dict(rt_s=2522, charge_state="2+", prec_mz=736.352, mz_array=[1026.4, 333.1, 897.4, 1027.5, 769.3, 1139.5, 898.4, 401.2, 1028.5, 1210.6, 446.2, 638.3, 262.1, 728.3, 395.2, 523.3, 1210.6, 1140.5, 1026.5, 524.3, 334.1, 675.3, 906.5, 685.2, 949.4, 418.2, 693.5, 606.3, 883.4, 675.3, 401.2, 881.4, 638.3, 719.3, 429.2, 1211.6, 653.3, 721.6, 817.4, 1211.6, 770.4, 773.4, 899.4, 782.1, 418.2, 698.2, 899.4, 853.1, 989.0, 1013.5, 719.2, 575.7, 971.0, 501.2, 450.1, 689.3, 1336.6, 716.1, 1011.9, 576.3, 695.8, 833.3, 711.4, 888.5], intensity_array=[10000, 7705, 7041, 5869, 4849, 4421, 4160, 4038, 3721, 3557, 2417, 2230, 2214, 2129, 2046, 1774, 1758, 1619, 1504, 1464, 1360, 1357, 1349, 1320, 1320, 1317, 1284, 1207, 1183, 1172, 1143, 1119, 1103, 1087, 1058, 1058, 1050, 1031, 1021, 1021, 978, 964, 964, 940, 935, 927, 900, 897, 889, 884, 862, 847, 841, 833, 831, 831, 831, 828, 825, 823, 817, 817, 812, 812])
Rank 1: FNALEQMDQFTK
Confidence: almost certain
Could also be: none close
Modifications: none; Formula: C65H98N16O21S; Monoisotopic mass: 1470.6813 Da; Share of listed intensity explained: 53%; Bonds covered: 8 of 11; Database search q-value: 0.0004; Measured neutral mass: 1470.689 Da; Order not shown by the fragments: F1-N2, F10-K12
Peak assignments: b2+ (262.1), b3+ (333.1), y3+ (395.2), a4+ (418.2), b4-NH3+ (429.2), b4+ (446.2), y4+ (523.3), y5+ (638.3), a6+ (675.3), b6-H2O+ (685.2), y6+ (769.3), y6+ isotope (770.4), b7-NH3+ (817.4), y7+ (897.4), y7+ isotope (898.4), b8+ (949.4), y8+ (1026.4), y9+ (1139.5), y9+ isotope (1140.5), y10+ (1210.6), y10+ isotope (1211.6)

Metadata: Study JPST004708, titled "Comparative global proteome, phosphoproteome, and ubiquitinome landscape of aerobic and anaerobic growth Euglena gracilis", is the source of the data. Sample species: Euglena gracilis. Recorded for this sample: strain: NIES-48; material: cells; treatment: aerobic; medium: nitrogen-free modified Cramer-Myers medium pH 3.5; extract: K-epsilon-GG ubiquitin remnant peptide enrichment; method: timsTOF HT, 60 min gradient, DDA. Digestion enzyme: trypsin. MS2 resolution: low (0.5 m/z tolerance).